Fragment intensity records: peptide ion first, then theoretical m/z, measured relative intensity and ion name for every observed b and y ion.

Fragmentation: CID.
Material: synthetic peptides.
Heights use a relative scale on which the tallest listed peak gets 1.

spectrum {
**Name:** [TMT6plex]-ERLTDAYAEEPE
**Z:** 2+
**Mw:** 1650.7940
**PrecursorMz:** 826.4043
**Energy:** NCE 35
245.113   0.050 y2
359.213   0.010 b1
374.156   0.020 y3
458.258   0.010 b6^2
515.314   0.010 b2
539.790   0.060 b7^2
574.235   0.020 y5
575.309   0.080 b8^2
639.830   0.360 b9^2
647.302   0.010 y11^2
704.351   1.000 b10^2
729.446   0.010 b4
737.299   0.010 y6
752.878   0.140 b11^2
808.336   0.070 y7
844.473   0.200 b5
915.510   0.040 b6
1078.573   0.060 b7
1149.610   0.060 b8
1278.653   0.090 b9
1293.596   0.020 y11
1407.695   0.270 b10
}

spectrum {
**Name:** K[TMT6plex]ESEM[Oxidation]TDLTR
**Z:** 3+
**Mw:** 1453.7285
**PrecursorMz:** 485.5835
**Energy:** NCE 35
175.119   0.154 y1
276.167   0.096 y2
287.674   0.019 b3^2
303.166   0.096 y5^2
352.195   0.077 b4^2
376.684   0.212 y6^2
389.251   0.289 y3
425.713   0.231 b5^2
441.205   0.289 y7^2
476.236   1.000 b6^2
487.308   0.096 b2
504.278   0.289 y4
533.750   0.481 b7^2
549.243   0.038 y9^2
574.340   0.135 b3
590.292   0.115 b8^2
605.325   0.423 y5
640.816   0.058 b9^2
703.382   0.231 b4
752.361   0.231 y6
881.403   0.019 y7
}

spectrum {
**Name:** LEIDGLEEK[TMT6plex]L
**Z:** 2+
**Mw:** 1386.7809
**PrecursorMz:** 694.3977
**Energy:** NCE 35
243.134   0.110 b2
356.218   0.040 b3
430.768   0.010 y5^2
459.279   0.020 y6^2
471.245   0.100 b4
489.360   0.270 y2
516.792   0.040 y7^2
528.266   0.150 b5
573.334   0.450 y8^2
618.402   0.360 y3
628.850   1.000 b9^2
637.856   0.360 y9^2
641.350   0.190 b6
747.445   0.580 y4
770.393   0.130 b7
860.529   0.080 y5
899.436   0.110 b8
917.551   0.270 y6
1032.578   0.260 y7
1145.661   0.070 y8
}

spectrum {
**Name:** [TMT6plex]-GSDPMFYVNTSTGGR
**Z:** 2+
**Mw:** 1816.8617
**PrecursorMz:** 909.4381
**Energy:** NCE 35
287.192   0.010 b1
346.670   0.030 y7^2
374.224   0.040 b2
477.242   0.010 y5
489.251   0.720 b3
578.289   0.010 y6
692.332   0.030 y7
717.344   0.040 b5
791.401   0.040 y8
864.412   0.070 b6
954.464   0.050 y9
1027.476   0.060 b7
1101.532   0.040 y10
1126.544   0.050 b8
1232.573   0.010 y11
1240.587   0.020 b9
1329.626   1.000 y12
1341.635   0.010 b10
1444.653   0.010 y13
1643.757   0.020 b14
}

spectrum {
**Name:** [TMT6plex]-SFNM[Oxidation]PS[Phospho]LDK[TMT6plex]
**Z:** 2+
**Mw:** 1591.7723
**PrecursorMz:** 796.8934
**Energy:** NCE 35
317.202   0.050 b1
376.276   0.930 y1
386.196   0.020 y4^2
464.271   0.050 b2
491.303   0.110 y2
565.262   0.020 y7^2
578.314   0.140 b3
604.387   0.360 y3
638.796   0.020 y8^2
725.349   1.000 b4
771.385   0.250 y4
822.402   0.020 b5
868.438   0.300 y5
989.400   0.020 b6
1015.473   0.030 y6
1102.484   0.030 b7
1129.516   0.030 y7
1217.511   0.390 b8
1276.585   0.050 y8
}

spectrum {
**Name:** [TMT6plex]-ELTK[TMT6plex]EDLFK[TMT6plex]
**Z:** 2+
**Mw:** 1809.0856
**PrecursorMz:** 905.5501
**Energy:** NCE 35
359.213   0.070 b1
376.276   0.150 y1
472.297   0.040 b2
523.344   0.100 y2
530.326   0.010 b5^2
573.345   0.030 b3
587.840   0.160 b6^2
619.381   0.030 y6^2
636.428   0.760 y3
644.382   0.030 b7^2
669.905   0.030 y7^2
717.916   0.060 b8^2
726.447   0.270 y8^2
751.455   0.150 y4
880.498   0.110 y5
930.602   0.080 b4
1059.645   0.160 b5
1174.672   1.000 b6
1237.756   0.060 y6
1287.756   0.130 b7
1338.803   0.090 y7
1434.824   0.160 b8
1451.887   0.110 y8
}

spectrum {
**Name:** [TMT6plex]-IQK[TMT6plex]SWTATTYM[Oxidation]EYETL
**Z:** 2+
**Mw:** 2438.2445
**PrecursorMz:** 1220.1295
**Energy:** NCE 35
471.313   0.027 b2
687.911   0.080 b8^2
738.435   0.120 b9^2
801.333   0.027 y6
819.966   0.133 b10^2
828.571   0.093 b3
893.484   0.173 b11^2
915.603   0.067 b4
958.005   0.360 b12^2
964.397   0.027 y7
1039.537   0.413 b13^2
1049.006   0.067 y15^2
1065.444   0.013 y8
1101.682   0.133 b5
1104.058   1.000 b14^2
1154.582   0.493 b15^2
1166.492   0.053 y9
1202.730   0.227 b6
1273.767   0.147 b7
1374.815   0.147 b8
1475.862   0.107 b9
1638.926   0.067 b10
1785.961   0.027 b11
1915.004   0.013 b12
}

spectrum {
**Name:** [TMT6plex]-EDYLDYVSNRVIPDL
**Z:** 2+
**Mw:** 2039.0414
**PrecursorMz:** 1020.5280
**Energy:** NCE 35
359.213   0.010 b1
474.240   0.050 b2
556.334   0.030 y5
637.303   0.020 b3
742.865   0.050 b10^2
750.387   0.020 b4
792.399   0.070 b11^2
826.478   0.060 y7
841.425   0.010 y14^2
848.941   0.490 b12^2
865.414   0.140 b5
913.510   0.030 y8
954.981   1.000 b14^2
1028.477   0.010 b6
1127.546   0.020 b7
1175.642   0.100 y10
1214.578   0.090 b8
1290.669   0.010 y11
1566.816   0.030 y13
1696.874   0.020 b12
}

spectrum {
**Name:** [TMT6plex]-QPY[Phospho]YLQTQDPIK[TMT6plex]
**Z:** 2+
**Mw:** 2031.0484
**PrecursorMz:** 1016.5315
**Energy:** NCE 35
358.229   0.310 b1
376.276   0.260 y1
489.360   0.020 y2
586.413   1.000 y3
698.311   0.030 b3
701.440   0.070 y4
789.394   0.010 y10^2
829.498   0.070 y5
837.921   0.040 y11^2
861.375   0.040 b4
930.546   0.070 y6
974.459   0.080 b5
1058.604   0.040 y7
1102.517   0.050 b6
1171.688   0.030 y8
1331.623   0.040 b8
1334.752   0.030 y9
1446.650   0.710 b9
1577.781   0.050 y10
1656.787   0.130 b11
1674.834   0.350 y11
}

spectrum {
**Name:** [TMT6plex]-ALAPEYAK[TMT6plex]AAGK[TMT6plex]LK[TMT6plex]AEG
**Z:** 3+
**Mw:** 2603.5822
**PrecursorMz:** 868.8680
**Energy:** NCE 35
301.207   0.110 b1
414.291   0.210 b2
485.328   0.250 b3
580.874   0.030 y7^2
582.381   0.020 b4
616.392   0.040 y8^2
633.377   0.100 y4
651.895   0.210 b8^2
687.413   0.130 b9^2
711.424   0.110 b5
722.932   0.090 b10^2
746.461   0.150 y5
751.443   0.090 b11^2
830.540   0.420 y10^2
874.487   0.030 b6
930.072   0.160 b12^2
945.524   0.050 b7
947.590   0.180 y12^2
986.614   0.080 b13^2
1012.111   0.040 y13^2
1060.638   1.000 y14^2
1096.156   0.380 y15^2
1103.719   0.040 y6
1152.698   0.300 y16^2
1160.740   0.130 y7
1231.777   0.090 y8
1302.815   0.120 y9
1373.819   0.020 b9
1444.856   0.020 b10
}

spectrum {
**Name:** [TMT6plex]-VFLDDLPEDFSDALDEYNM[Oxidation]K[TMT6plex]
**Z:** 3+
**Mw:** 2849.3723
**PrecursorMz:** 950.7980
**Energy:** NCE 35
329.239   0.050 b1
376.276   0.170 y1
465.234   0.030 y5^2
476.307   0.020 b2
522.747   0.020 y6^2
523.311   0.120 y2
579.289   0.030 y7^2
589.391   0.040 b3
614.808   0.030 y8^2
637.354   0.450 y3
704.418   0.040 b4
715.837   0.070 y10^2
789.371   0.030 y11^2
800.417   0.260 y4
819.445   0.110 b5
846.885   0.030 y12^2
911.406   0.020 y13^2
929.460   0.480 y5
932.529   1.000 b6
1016.475   0.030 y15^2
1029.582   0.020 b7
1044.487   0.610 y6
1131.501   0.010 y17^2
1157.571   0.170 y7
1158.624   0.190 b8
1228.608   0.080 y8
1261.578   0.020 y19^2
1273.651   0.130 b9
1343.635   0.060 y9
1420.720   0.170 b10
1430.667   0.030 y10
1507.752   0.050 b11
1622.779   0.020 b12
1693.816   0.060 b13
1806.900   0.050 b14
1921.927   0.020 b15
}

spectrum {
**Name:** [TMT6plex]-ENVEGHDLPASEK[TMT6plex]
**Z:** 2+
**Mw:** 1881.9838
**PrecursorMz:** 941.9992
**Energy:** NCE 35
359.213   0.060 b1
376.276   0.130 y1
473.256   0.100 b2
505.318   0.060 y2
562.283   0.010 b8^2
572.324   0.130 b3
591.819   0.010 y9^2
592.350   0.120 y3
663.387   0.050 y4
701.367   0.320 b4
754.365   0.010 b12^2
758.388   0.130 b5
760.440   0.740 y5
762.896   0.090 y12^2
873.524   0.840 y6
895.447   0.160 b6
988.551   0.190 y7
1010.474   1.000 b7
1123.558   0.410 b8
1125.610   0.110 y8
1182.632   0.280 y9
1220.611   0.010 b9
1291.648   0.070 b10
1311.674   0.120 y10
1378.680   0.010 b11
1410.743   0.040 y11
1507.723   0.110 b12
1524.786   0.060 y12
}